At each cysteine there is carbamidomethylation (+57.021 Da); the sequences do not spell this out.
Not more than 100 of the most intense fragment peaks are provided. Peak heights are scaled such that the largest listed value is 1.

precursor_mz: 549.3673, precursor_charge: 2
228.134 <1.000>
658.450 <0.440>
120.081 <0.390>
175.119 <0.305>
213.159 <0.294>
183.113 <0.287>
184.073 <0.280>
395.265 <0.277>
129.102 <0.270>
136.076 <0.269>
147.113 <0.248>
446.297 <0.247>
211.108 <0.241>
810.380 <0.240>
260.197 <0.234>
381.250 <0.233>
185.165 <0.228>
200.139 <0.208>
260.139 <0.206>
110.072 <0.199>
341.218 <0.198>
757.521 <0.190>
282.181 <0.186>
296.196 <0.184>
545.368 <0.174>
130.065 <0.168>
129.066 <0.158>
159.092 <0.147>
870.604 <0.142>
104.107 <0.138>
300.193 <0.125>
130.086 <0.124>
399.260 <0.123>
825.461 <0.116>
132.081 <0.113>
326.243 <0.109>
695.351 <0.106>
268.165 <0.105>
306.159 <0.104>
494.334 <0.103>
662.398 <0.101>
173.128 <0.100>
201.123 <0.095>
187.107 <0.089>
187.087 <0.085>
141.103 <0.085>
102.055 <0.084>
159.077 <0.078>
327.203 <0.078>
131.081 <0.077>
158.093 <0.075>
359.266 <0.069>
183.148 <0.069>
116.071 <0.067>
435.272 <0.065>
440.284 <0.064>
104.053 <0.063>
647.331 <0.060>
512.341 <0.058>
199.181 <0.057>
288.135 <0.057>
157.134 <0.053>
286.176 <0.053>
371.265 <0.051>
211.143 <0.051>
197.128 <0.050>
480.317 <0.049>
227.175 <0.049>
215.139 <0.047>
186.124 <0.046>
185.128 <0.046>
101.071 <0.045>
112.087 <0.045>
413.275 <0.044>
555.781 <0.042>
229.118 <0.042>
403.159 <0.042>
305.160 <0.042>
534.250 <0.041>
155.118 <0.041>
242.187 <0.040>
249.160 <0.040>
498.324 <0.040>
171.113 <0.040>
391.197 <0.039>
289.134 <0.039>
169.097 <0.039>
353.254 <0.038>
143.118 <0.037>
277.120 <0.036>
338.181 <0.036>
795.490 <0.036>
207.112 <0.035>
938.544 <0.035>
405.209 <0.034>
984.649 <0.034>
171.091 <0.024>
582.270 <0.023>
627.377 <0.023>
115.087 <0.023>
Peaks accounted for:
y1 +K 147.113
y2 +L 260.197
y3 +V 359.266
y4 +S 446.297
y5 +V 545.368
y6 +L 658.450
y7 +V 757.521
y8 +L 870.604
y9 +N 984.649
b2 +LN 228.134
b3 +L 341.218
b4 +V 440.284
y1-H2O 129.102
y1-NH3 130.086
y2-H2O 242.187
b2-NH3 211.108
a2 200.139
int VSV-H2O 268.165
int LVS-H2O 282.181
int VSV 286.176
int LVS 300.193
int LVL 326.243
int NLV 327.203
int VLVS 399.260
Candidates, best first:
1. LNLVLVSVLK (prob. 0.99)
Modified residues: none
Formula: C52H96N12O13
Theoretical neutral mass: 1096.7220 Da
Mass error: -1.8 ppm
Explained intensity: 39%
Cleavages seen: 9 of 9
Observed mass: 1096.720 Da
Order not fixed by the main ion series: none

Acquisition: Species: Neurospora crassa. Conditions of this sample: strain: FGSC 2489; genotype: wild type; medium: Vogel's salts, pre-grown on 2% sucrose; treatment: glucomannodextrins; dose: 2 mM; time: 2 minute. Enzyme: trypsin. Acquisition instrument: Q Exactive.